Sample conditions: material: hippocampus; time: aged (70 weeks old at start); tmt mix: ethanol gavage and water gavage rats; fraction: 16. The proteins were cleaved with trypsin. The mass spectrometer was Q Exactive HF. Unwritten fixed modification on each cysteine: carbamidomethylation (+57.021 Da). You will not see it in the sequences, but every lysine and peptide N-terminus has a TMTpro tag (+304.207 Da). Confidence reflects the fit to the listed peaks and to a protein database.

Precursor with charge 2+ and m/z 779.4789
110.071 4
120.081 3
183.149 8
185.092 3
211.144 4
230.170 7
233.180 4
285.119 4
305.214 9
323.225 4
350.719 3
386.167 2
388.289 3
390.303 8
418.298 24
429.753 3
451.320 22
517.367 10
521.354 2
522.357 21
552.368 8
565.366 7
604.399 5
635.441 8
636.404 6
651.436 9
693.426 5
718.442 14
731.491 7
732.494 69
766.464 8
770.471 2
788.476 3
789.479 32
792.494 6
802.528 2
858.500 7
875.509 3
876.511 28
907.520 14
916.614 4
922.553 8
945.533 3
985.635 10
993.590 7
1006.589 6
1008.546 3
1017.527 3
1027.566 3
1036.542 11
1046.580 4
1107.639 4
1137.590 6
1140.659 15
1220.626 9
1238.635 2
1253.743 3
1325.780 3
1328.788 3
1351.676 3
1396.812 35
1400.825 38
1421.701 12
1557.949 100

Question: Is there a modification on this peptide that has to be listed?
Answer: No.

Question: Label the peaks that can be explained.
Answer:
mz,ion
451.320,y1 +K
552.368,y2 +T
651.436,y3 +V
766.464,y4 +D
922.553,y6 +GV
993.590,y7 +A
1140.659,y8 +F
418.298,b1 +I
565.366,b2 +F
636.404,b3 +A
693.426,b4 +G
792.494,b5 +V
907.520,b6 +D
1006.589,b7 +V
1107.639,b8 +T
390.303,a1
770.471,precursor-H2O++
1557.949,precursor
120.081,imm(F)
305.214,whole tag

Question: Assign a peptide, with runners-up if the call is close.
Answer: IFAGVDVTK
Confidence: almost certain, 99%

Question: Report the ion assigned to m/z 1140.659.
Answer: Peak at m/z 1140.659, assigned y8: the last 8 residues (FAGVDVTK), charge 1+.

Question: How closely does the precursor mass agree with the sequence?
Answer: We calculate m/z 779.4784, so the error is +0.6 ppm.

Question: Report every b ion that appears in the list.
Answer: b1, b2, b3, b4, b5, b6, b7 and b8.

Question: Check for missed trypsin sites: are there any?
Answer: No.